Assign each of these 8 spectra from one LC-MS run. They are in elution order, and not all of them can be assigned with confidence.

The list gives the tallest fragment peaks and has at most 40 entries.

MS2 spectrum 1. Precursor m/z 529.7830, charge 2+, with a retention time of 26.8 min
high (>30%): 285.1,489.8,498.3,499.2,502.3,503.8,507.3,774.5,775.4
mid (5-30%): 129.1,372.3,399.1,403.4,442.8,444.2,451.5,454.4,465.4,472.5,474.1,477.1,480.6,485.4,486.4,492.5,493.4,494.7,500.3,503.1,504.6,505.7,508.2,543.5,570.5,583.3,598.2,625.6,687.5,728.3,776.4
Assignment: [Carbamidomethyl]-VQSGNINAAK (prob. 70%)
Neutral mass: 1057.551 Da
Annotation: {"a1 or y1-18": 129.1, "b2": 285.1, "b3": 372.3, "y4": 403.4, "b5": 543.5, "y7": 687.5, "y8": 774.5, "y8 iso1": 775.4}

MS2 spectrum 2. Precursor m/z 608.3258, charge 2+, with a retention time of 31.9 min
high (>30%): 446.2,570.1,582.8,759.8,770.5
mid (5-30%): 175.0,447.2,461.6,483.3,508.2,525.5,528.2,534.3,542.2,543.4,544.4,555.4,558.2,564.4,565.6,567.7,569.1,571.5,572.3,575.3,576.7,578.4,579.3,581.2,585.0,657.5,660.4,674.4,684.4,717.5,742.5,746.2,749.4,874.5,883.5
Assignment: [Carbamidomethyl]-RQAEVELASR (prob. 70%)
Neutral mass: 1214.637 Da
Annotation: {"y1": 175.0, "y4": 446.2, "y4 iso1": 447.2, "b4": 542.2, "y5-17": 558.2, "y5": 575.3, "y6": 674.4, "b6": 770.5, "y8": 874.5, "b7": 883.5}

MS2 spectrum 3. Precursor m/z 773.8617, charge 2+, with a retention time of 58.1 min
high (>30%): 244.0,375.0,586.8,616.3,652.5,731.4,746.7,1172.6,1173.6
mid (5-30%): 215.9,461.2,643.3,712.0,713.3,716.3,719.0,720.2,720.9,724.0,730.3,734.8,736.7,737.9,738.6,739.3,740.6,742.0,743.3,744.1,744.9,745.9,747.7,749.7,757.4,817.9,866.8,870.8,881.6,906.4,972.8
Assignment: [Carbamidomethyl]-DAMPSDANLNSINK (prob. 35%)
Neutral mass: 1545.709 Da
Annotation: {"a2": 215.9, "b2": 244.0, "b3": 375.0, "y4": 461.2, "y11(2+)": 586.8, "y12(2+)": 652.5, "y11": 1172.6, "y11 iso1": 1173.6}

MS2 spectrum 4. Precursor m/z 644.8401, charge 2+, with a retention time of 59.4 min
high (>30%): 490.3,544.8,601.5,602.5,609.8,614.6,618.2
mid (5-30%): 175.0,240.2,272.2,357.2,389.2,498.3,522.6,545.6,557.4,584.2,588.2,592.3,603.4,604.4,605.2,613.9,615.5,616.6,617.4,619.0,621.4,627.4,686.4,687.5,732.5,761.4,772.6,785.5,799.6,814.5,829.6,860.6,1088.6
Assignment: AQ[Deamidated]VEQELTTLR (prob. 98%)
Matched intensity: 27%
Backbone bonds with an ion: 6 of 10
Source protein: Plectin (PLEC, Q15149)
Protein's organism: Homo sapiens
Neutral mass: 1287.666 Da
Annotation: {"a3": 272.2, "y3": 389.2, "y4": 490.3, "y9(2+)": 544.8, "b5": 557.4, "y5": 603.4, "b6": 686.4, "y6": 732.5, "b7": 799.6, "y7": 860.6, "y9": 1088.6}

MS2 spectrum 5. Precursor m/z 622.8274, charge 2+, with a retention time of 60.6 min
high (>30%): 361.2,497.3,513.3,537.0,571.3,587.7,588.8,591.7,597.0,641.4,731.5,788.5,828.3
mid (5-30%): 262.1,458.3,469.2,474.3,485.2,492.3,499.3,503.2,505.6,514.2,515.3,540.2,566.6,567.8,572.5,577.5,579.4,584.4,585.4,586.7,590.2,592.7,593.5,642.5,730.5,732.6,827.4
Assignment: D[Carbamidomethyl]TQLQQIVDK (prob. 15%); [Carbamidomethyl]-DTQLQQIVDK (prob. 10%)
The peaks do not settle the modification site.
Neutral mass: 1243.640 Da
Annotation (best match): {"y2": 262.1, "y3": 361.2, "y4": 474.3, "b4-18": 497.3, "y9(2+)": 537.0, "y5-18": 584.4, "y5-17": 585.4, "y6": 730.5}

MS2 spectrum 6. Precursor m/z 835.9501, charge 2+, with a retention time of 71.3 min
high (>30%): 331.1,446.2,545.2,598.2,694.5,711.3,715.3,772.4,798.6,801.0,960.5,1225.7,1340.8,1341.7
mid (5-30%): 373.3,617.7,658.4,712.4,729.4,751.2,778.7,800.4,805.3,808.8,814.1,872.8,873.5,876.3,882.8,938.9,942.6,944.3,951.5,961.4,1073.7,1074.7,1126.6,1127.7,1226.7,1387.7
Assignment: [Carbamidomethyl]-LLDAQLSTGGIVDPSK (prob. 85%)
Matched intensity: 72%
Backbone bonds with an ion: 10 of 15
Source protein: Plectin (PLEC, Q15149)
Protein's organism: Homo sapiens
Neutral mass: 1669.886 Da
Annotation: {"y3": 331.1, "y4": 446.2, "y5": 545.2, "b5": 598.2, "y6": 658.4, "y14(2+)": 694.5, "b6": 711.3, "b6 iso1": 712.4, "y7": 715.3, "y8": 772.4, "b7": 798.6, "y9": 873.5, "y10-18": 942.6, "y10": 960.5, "y10 iso1": 961.4, "y11": 1073.7, "y11 iso1": 1074.7, "b11": 1126.6, "b11 iso1": 1127.7, "b12": 1225.7, "b12 iso1": 1226.7, "b13": 1340.8, "b13 iso1": 1341.7, "y14": 1387.7}

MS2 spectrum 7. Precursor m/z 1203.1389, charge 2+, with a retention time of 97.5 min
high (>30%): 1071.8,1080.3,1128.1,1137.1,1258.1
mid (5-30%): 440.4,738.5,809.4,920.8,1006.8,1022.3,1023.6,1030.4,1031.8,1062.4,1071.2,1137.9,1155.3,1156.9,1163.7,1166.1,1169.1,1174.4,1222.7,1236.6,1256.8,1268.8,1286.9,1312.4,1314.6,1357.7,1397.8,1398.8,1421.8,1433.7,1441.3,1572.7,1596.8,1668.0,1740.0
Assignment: GIIRPGTAFELLEAQAATGYVID (prob. 99%)
Matched intensity: 33%
Backbone bonds with an ion: 8 of 22
Source protein: Plectin (PLEC, Q15149)
Protein's organism: Homo sapiens
Neutral mass: 2404.263 Da
Annotation: {"b4": 440.4, "y7 or a8": 738.5, "y8": 809.4, "b18(2+)": 920.8, "b21(2+)": 1080.3, "b22(2+)": 1137.1, "b12": 1268.8, "b13": 1397.8, "b15": 1596.8, "b16": 1668.0}

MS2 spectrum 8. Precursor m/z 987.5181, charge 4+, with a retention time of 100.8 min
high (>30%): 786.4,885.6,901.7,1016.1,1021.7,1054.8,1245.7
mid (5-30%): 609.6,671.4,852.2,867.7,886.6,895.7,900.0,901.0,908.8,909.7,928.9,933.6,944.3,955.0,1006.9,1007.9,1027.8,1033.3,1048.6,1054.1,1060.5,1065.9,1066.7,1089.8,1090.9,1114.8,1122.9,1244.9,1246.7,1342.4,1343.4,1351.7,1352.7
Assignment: SFFQAATEHLLPMGTALPLLEAQAATHTLVDPITGQR isolated at M+1 (prob. 55%)
Neutral mass: 3946.043 Da (M+1 peak)
Annotation: {"y6": 671.4, "y7": 786.4, "b16(2+)": 852.2, "y8": 885.6, "y8 iso1": 886.6, "b17(2+)": 908.8, "y21(2+) or y32(3+)": 1122.9, "b11": 1245.7, "b11 iso1": 1246.7, "y26(2+)": 1351.7}

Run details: The sample under study is from Homo sapiens. Digest: trypsin. Instrument used: LTQ Orbitrap Elite. Fragmentation used: CID. Expect fragment mass errors of up to 0.5 m/z.